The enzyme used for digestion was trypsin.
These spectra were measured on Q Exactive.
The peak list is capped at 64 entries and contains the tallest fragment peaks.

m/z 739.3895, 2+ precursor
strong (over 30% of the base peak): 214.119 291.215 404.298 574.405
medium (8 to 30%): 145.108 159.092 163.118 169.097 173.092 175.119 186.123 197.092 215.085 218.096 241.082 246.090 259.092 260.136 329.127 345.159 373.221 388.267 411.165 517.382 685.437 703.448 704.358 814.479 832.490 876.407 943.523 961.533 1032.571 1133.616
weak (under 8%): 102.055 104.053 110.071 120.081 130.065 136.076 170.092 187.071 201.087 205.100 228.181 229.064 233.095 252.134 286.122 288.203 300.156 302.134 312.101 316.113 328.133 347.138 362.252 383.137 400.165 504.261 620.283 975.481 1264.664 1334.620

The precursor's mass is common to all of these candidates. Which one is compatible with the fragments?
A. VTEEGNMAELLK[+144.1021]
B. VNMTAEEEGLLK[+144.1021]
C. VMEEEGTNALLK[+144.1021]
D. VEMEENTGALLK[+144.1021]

The answer is VNMTAEEEGLLK[+144.1021], option B.

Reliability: near certain
Ion assignments: 291.22: y1, 214.12: b2, 404.30: y2, 574.41: y4, 703.45: y5, 1032.57: y8, 197.09: b2-17, 832.49: y6, 961.53: y7, 145.11: intact tag, 1133.62: y9, 329.13: internal NMT-18, 246.09: internal NM, 517.38: y3, 814.48: y6-18, 685.44: y5-18, 943.52: y7-18, 186.12: a2, 173.09: internal TA, 241.08: internal EE-18, 259.09: internal EE, 218.10: internal NM-28, 215.09: internal MT-18, 345.16: b3, 233.10: internal MT, 201.09: internal AE, 104.05: imm M, 316.11: internal EEG, 302.13: internal TAE, 347.14: internal NMT, 328.13: b3-17, 102.06: imm E, 187.07: internal EG, 300.16: internal EGL, 1264.66: y10, 205.10: internal MT-28